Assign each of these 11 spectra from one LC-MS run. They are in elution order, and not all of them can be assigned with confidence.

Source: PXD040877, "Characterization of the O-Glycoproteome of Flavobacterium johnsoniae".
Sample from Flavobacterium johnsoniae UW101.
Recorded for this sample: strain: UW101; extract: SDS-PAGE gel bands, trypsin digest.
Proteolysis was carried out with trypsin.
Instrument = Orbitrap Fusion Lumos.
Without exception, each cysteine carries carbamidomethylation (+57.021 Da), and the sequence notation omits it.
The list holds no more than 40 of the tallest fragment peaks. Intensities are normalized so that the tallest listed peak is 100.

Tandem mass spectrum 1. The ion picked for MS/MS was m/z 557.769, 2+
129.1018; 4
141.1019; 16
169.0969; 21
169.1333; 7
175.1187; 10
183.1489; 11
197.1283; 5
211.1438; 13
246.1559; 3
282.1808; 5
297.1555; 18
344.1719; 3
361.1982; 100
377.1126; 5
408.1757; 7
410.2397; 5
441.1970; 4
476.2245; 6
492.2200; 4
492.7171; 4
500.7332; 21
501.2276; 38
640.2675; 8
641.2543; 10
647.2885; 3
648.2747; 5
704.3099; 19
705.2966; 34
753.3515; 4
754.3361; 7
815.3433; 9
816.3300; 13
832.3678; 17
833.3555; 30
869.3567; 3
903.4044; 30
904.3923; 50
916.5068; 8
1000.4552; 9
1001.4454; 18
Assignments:
y(1) 175.1187
y(2) 361.1982
y(3) 476.2245
y(5) 648.2747
y(6) 705.2966
y(7) 833.3555
y(8) 904.3923
y(9) 1001.4454
y(9)²⁺ 501.2276
b(2) 211.1438
b(3) 282.1808
b(4) 410.2397
b(8) 754.3361
y(2)-NH3 344.1719
y(7)-H2O 815.3433
y(7)-NH3 816.3300
y(7)-H2O²⁺ 408.1757
y(9)-H2O²⁺ 492.2200
y(9)-NH3²⁺ 492.7171
a(2) 183.1489
internal PA-CO 141.1019
internal PA 169.0969
internal PAQ 297.1555
Candidate: IPAQGGN[+0.9840]DWR
Chance of being right: 95%
Close rivals: none in contention
Molecular formula: C48H71N15O16 | Source protein: PKD domain containing protein (Fjoh_1410, A5FK25) | Organism: Flavobacterium johnsoniae | Order not fixed by the main ion series: G6-N7

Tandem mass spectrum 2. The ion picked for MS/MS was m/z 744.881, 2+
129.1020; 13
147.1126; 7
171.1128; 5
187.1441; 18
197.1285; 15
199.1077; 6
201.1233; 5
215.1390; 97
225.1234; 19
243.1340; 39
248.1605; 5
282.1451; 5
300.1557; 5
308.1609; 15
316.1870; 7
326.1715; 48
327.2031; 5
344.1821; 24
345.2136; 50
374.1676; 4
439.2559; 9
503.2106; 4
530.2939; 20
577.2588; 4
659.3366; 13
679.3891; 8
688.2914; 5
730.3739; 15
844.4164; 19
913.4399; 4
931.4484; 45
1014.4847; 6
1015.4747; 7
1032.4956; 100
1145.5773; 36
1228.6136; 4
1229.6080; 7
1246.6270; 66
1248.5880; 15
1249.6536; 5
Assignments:
y(1) 147.1126
y(2) 248.1605
y(3) 345.2136
y(5) 530.2939
y(6) 659.3366
y(7) 730.3739
y(8) 844.4164
y(9) 931.4484
y(10) 1032.4956
y(11) 1145.5773
y(12) 1246.6270
b(2) 243.1340
b(3) 344.1821
y(1)-H2O 129.1020
y(3)-H2O 327.2031
y(9)-H2O 913.4399
y(10)-H2O 1014.4847
y(10)-NH3 1015.4747
y(12)-H2O 1228.6136
y(12)-NH3 1229.6080
b(2)-H2O 225.1234
b(3)-H2O 326.1715
b(4)-H2O 439.2559
a(2) 215.1390
a(3) 316.1870
internal PT-CO 171.1128
internal PT 199.1077
internal VT 201.1233
internal TSNA 374.1676
Candidate: [+42.0106]-TVTITSNAEGQPTK
Chance of being right: 75%
Close rivals: none of these (prob. 25%)

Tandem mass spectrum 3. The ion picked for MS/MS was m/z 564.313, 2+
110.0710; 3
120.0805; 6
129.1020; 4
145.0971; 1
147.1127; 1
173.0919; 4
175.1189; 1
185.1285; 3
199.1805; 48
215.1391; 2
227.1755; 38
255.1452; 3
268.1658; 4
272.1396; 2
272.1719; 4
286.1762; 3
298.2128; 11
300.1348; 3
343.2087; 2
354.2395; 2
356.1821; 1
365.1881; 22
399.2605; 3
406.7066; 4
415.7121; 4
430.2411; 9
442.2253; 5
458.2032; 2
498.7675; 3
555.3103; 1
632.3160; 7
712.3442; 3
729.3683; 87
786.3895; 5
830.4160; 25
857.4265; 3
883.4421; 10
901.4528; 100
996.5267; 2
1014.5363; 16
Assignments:
y(1) 175.1189
y(2) 272.1719
y(3) 343.2087
y(4) 430.2411
y(5) 632.3160
y(6) 729.3683
y(6)²⁺ 365.1881
y(7) 830.4160
y(7)²⁺ 415.7121
y(8) 901.4528
y(9) 1014.5363
b(2) 227.1755
b(3) 298.2128
b(4) 399.2605
y(2)-NH3 255.1452
y(6)-NH3 712.3442
y(6)-H2O²⁺ 356.1821
y(7)-H2O²⁺ 406.7066
y(8)-H2O 883.4421
y(8)-H2O²⁺ 442.2253
y(9)-H2O 996.5267
y(9)-H2O²⁺ 498.7675
a(2) 199.1805
p-H2O²⁺ 555.3103
internal AT-CO 145.0971
internal AT 173.0919
internal LA 185.1285
internal LAT-H2O 268.1658
internal PW[+15.9949]-CO 272.1396
internal LAT 286.1762
internal PW[+15.9949] 300.1348
internal PW[+15.9949]SA 458.2032
Candidate: ILATPW[+15.9949]SAPR
Chance of being right: 75%
Close rivals: none of these (prob. 25%)

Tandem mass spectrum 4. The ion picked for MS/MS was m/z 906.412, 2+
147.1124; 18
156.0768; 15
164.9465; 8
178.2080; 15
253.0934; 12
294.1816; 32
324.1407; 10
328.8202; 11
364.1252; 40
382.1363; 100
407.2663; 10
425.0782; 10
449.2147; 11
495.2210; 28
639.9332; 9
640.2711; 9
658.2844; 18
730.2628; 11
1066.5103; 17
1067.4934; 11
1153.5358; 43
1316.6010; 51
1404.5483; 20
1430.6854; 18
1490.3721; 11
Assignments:
y(1) 147.1124
y(2) 294.1816
y(3) 407.2663
y(9) 1066.5103
y(10) 1153.5358
y(11) 1316.6010
b(3) 382.1363
b(4) 495.2210
b(5) 658.2844
b(12) 1404.5483
b(3)-H2O 364.1252
b(5)-H2O 640.2711
internal DH 253.0934
Candidate: EDHLYSGENTEEIFK selected as M+1
Chance of being right: 99%
Close rivals: none in contention
Molecular formula: C79H115N19O30 | Source protein: Histidine ammonia-lyase (Fjoh_1109, A5FKY3) | Organism: Flavobacterium johnsoniae | Order not fixed by the main ion series: E1-H3, G7-E12

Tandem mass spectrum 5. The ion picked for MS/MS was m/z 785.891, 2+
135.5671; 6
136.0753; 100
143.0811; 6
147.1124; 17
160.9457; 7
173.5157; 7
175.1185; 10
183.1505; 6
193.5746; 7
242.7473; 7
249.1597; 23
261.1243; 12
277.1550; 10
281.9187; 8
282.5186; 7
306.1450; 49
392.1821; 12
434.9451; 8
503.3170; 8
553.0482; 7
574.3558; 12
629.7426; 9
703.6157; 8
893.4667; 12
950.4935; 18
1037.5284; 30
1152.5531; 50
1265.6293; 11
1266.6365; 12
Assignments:
y(1) 147.1124
y(5) 503.3170
y(6) 574.3558
y(8) 893.4667
y(9) 950.4935
y(10) 1037.5284
y(11) 1152.5531
y(12) 1265.6293
b(2) 143.0811
b(3) 306.1450
internal YL-CO 249.1597
internal YL 277.1550
internal YLD 392.1821
immonium Y 136.0753
y(12) 13C 1266.6365
Candidate: AAYLDSGTW[+31.9898]ATAAIK
Chance of being right: 85%
Close rivals: none of these (prob. 15%)
Molecular formula: C70H107N17O24 | Source protein: Phosphoserine aminotransferase (serC, A5FH28) | Organism: Flavobacterium johnsoniae | Order not fixed by the main ion series: T8-W9, T11-I14

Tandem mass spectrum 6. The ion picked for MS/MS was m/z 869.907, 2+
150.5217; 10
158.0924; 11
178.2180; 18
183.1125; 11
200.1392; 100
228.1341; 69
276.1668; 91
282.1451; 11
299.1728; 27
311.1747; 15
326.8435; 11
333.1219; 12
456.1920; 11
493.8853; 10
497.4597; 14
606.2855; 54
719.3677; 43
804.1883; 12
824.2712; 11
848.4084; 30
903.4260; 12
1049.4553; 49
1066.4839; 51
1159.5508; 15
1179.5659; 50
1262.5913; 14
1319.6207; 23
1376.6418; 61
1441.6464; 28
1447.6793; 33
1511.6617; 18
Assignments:
y(2) 276.1668
y(5) 606.2855
y(6) 719.3677
y(7) 848.4084
y(8) 1066.4839
y(9) 1179.5659
b(2) 228.1341
b(3) 299.1728
y(1)-NH3 158.0924
y(8)-NH3 1049.4553
y(11)-CH4SO 1319.6207
y(12)-CH4SO 1376.6418
y(13)-CH4SO 1447.6793
b(3)-NH3 282.1451
a(2) 200.1392
internal AGGM[+15.9949] 333.1219
Candidate: NLAGGM[+15.9949]IW[+31.9898]ELSQDTR
Chance of being right: 90%
Close rivals: none in contention
Molecular formula: C72H115N21O27S | Source protein: Chitinase ChiA (chiA, A5FB63) | Organism: Flavobacterium johnsoniae | Order not fixed by the main ion series: N1-L2, G4-M6, S11-D13, T14-R15

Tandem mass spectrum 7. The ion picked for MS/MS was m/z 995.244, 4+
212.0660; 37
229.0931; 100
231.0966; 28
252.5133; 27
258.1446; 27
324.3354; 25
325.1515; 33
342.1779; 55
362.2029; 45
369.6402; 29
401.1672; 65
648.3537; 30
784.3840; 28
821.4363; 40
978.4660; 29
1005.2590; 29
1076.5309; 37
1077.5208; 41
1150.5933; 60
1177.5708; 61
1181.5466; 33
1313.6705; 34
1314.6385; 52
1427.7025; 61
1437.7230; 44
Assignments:
y(3) 362.2029
y(9) 1076.5309
y(10) 1177.5708
y(12) 1437.7230
b(2) 229.0931
b(3) 342.1779
y(2)-NH3 258.1446
b(2)-NH3 212.0660
b(3)-NH3 325.1515
internal TE 231.0966
Candidate: NNLGTEQNYSFSTSGLSHGVYIAVFLTDDNEKISQK selected as M+1
Chance of being right: 55%
Close rivals: none of these (prob. 45%)

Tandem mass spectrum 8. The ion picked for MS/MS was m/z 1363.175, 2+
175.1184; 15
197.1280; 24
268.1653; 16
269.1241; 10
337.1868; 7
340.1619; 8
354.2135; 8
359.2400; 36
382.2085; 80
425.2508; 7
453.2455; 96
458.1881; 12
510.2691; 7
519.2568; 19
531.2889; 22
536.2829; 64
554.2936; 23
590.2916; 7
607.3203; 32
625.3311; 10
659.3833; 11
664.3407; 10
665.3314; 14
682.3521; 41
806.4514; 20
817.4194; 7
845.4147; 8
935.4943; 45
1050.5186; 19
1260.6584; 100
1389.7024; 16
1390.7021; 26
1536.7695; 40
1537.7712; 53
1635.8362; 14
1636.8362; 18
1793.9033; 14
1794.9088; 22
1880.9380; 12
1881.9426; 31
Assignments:
y(1) 175.1184
y(3) 359.2400
y(5) 531.2889
y(6) 659.3833
y(7) 806.4514
y(8) 935.4943
y(9) 1050.5186
y(11) 1260.6584
y(12) 1389.7024
y(13) 1536.7695
y(14) 1635.8362
y(16) 1793.9033
y(17) 1880.9380
b(2) 197.1280
b(3) 268.1653
b(4) 382.2085
b(5) 453.2455
b(6) 554.2936
b(7) 625.3311
b(8) 682.3521
b(9) 845.4147
b(6)-H2O 536.2829
b(7)-H2O 607.3203
b(8)-H2O 664.3407
b(8)-NH3 665.3314
a(4) 354.2135
a(5) 425.2508
a(9) 817.4194
y(12) 13C 1390.7021
y(13) 13C 1537.7712
y(14) 13C 1636.8362
y(16) 13C 1794.9088
Candidate: [+26.0157]-LGANATAGYSGTVFEPIDEFKGDIAR
Chance of being right: 90%
Close rivals: none in contention
Source protein: Endonuclease I (Fjoh_4721, A5FAP8) | Organism: Flavobacterium johnsoniae | Order not fixed by the main ion series: L1-G2, G11-T12, P16-I17, G22-D23, I24-A25

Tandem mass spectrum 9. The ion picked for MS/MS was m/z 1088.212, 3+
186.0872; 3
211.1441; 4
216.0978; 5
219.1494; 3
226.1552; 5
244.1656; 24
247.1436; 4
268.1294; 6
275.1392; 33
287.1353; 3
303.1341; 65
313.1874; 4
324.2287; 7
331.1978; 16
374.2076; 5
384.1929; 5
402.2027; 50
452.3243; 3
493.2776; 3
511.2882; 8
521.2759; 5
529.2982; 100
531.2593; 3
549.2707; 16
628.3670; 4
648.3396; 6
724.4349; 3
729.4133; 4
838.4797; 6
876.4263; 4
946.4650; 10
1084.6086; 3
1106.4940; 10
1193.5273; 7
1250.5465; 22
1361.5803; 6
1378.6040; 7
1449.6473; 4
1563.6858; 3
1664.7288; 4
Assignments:
y(2) 244.1656
y(3) 331.1978
y(5) 529.2982
y(6) 628.3670
y(7) 729.4133
y(9) 946.4650
y(10) 1106.4940
y(11) 1193.5273
y(12) 1250.5465
y(13) 1378.6040
y(14) 1449.6473
y(15) 1563.6858
y(16) 1664.7288
b(2) 303.1341
b(3) 402.2027
b(4) 549.2707
b(5) 648.3396
b(7) 876.4263
y(2)-H2O 226.1552
y(3)-H2O 313.1874
y(5)-H2O 511.2882
y(13)-NH3 1361.5803
b(3)-H2O 384.1929
b(4)-H2O 531.2593
a(2) 275.1392
a(3) 374.2076
a(4) 521.2759
internal NA 186.0872
internal PL 211.1441
internal TN 216.0978
internal FV-CO 219.1494
internal FV 247.1436
internal TNA 287.1353
internal PLI 324.2287
internal KPLI 452.3243
internal FVFV 493.2776
Candidate: [+26.0157]-EFVFVNNGTKPLIITNAQGSCGCTVPTSPK
Chance of being right: 90%
Close rivals: none in contention
Source protein: DUF1573 domain-containing protein (Fjoh_1722, A5FJ62) | Organism: Flavobacterium johnsoniae | Order not fixed by the main ion series: E1-F2, G8-I14, G22-C23, P26-T27, P29-K30

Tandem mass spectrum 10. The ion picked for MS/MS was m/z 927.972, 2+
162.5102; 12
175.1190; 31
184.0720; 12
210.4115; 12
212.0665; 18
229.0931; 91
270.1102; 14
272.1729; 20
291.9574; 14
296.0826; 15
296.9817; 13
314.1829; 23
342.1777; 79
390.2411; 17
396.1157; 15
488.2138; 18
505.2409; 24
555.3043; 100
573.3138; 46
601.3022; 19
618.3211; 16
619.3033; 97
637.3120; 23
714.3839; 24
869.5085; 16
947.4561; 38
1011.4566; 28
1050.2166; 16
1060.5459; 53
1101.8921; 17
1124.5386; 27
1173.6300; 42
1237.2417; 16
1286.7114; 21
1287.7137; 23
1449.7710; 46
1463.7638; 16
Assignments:
y(1) 175.1190
y(4) 637.3120
y(8) 1011.4566
y(9) 1124.5386
b(2) 229.0931
b(3) 342.1777
b(4) 505.2409
b(5) 618.3211
y(4)-H2O 619.3033
b(2)-NH3 212.0665
b(4)-NH3 488.2138
b(5)-NH3 601.3022
b(6)-NH3 714.3839
a(3) 314.1829
internal IYL 390.2411
Candidate: NNIYLLLTTGDW[+31.9898]MLR
Chance of being right: 50%
Close rivals: NNIYLLLTTGDWM[+31.9898]LR (prob. 35%)
Source protein: Hypothetical lipoprotein (Fjoh_1393, A5FK44) | Organism: Flavobacterium johnsoniae

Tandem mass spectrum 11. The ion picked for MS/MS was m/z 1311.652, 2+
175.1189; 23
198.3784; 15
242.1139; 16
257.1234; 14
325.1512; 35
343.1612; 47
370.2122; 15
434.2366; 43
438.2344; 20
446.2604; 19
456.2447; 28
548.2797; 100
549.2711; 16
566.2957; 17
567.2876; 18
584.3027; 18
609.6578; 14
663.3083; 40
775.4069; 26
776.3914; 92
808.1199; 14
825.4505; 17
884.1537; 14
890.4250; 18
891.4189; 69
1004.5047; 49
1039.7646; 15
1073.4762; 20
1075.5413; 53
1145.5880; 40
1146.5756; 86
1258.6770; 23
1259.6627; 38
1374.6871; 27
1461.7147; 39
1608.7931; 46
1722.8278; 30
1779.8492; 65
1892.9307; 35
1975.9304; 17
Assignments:
y(1) 175.1189
y(4) 434.2366
y(5) 548.2797
y(6) 663.3083
y(7) 776.3914
y(8) 891.4189
y(9) 1004.5047
y(10) 1075.5413
y(11) 1146.5756
y(12) 1259.6627
y(13) 1374.6871
y(14) 1461.7147
y(15) 1608.7931
y(16) 1722.8278
y(17) 1779.8492
y(17)²⁺ 890.4250
y(18) 1892.9307
b(3)-H2O 242.1139
b(4)-H2O 343.1612
b(5)-H2O 456.2447
b(6)-H2O 584.3027
b(8)-H2O 825.4505
internal QQ 257.1234
internal IQQ 370.2122
Candidate: TGTTIQQLGNFSDIAALDLN[+0.9840]NSATR
Chance of being right: 55%
Close rivals: TGTTIQQLGNFSDIAALDLNN[+0.9840]SATR (prob. 45%)
Source protein: Candidate alpha glycosidase Glycoside hydrolase family 13 (Fjoh_1208, A5FKN4) | Organism: Flavobacterium johnsoniae